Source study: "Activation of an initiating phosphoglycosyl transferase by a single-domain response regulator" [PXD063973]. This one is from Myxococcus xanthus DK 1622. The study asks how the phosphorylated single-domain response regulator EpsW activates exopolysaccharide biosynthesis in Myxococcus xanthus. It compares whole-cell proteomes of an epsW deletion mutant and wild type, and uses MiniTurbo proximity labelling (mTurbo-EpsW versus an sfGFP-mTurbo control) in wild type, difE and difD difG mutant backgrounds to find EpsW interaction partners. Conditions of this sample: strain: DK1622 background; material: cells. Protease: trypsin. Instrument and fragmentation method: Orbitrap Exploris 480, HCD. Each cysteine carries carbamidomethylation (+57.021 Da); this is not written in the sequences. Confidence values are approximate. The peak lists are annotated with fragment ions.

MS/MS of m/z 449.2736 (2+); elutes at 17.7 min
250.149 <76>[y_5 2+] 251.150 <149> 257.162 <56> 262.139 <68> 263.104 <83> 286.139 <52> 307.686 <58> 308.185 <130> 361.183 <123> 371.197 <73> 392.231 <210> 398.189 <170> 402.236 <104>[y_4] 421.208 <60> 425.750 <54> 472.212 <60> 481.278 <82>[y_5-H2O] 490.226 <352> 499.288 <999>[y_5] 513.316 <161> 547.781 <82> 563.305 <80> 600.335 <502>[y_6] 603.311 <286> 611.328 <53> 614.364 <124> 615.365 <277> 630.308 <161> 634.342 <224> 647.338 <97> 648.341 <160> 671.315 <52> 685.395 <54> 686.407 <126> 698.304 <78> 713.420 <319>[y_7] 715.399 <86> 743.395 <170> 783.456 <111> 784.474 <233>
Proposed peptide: LAITPPASK (0.99)
Modifications: none
Formula: C41H72N10O12
Calculated monoisotopic mass: 896.5331 Da
Share of listed intensity explained: 33%
Bonds covered: 4 of 8
Protein: Lysophospholipase AgmH (agmH, Q1D3G9)
Organism: Myxococcus xanthus